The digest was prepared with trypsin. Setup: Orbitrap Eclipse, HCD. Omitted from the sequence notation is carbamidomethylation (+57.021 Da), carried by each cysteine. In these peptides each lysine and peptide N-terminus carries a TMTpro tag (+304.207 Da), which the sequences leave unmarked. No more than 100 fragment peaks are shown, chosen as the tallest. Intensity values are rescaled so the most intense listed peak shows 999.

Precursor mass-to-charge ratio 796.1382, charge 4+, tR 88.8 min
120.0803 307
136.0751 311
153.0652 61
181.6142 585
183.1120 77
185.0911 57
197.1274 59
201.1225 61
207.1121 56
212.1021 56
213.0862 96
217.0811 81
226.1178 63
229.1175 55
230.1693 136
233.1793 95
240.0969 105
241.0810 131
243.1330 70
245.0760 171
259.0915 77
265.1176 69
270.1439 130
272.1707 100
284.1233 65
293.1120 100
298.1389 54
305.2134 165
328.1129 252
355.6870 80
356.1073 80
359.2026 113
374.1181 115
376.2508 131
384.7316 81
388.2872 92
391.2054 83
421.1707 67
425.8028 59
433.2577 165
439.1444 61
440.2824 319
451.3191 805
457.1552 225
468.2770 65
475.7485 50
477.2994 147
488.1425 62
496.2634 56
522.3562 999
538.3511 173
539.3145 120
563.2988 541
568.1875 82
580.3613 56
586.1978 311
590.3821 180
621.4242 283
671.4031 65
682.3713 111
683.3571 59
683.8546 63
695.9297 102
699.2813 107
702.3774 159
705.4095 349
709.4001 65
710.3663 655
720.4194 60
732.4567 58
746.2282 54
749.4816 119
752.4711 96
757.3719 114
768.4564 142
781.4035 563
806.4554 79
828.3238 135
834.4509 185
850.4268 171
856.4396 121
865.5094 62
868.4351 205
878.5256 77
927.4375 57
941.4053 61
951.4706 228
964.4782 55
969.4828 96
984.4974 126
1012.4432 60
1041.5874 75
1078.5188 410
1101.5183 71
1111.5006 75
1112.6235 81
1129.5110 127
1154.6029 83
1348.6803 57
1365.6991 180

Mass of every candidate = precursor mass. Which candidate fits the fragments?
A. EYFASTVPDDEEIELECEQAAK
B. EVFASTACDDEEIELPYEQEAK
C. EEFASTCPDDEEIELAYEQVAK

C.

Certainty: 99%
Interpreted peaks: 120.0803 Imm-F; 136.0751 Imm-Y; 305.2134 whole tag; 328.1129 internal PDD; 356.1073 internal DEE-18; 374.1181 internal DEE; 421.1707 internal YEQ; 451.3191 y1; 457.1552 internal PDDE; 488.1425 internal CPDD; 522.3562 y2; 563.2988 b2; 586.1978 internal PDDEE; 621.4242 y3; 682.3713 a3; 699.2813 internal PDDEEI; 710.3663 b3; 732.4567 y4-17; 749.4816 y4; 781.4035 b4; 850.4268 b5-18; 868.4351 b5; 878.5256 y5; 951.4706 b6-18; 969.4828 b6; 1041.5874 y6; 1101.5183 a7; 1111.5006 b7-18; 1112.6235 y7; 1129.5110 b7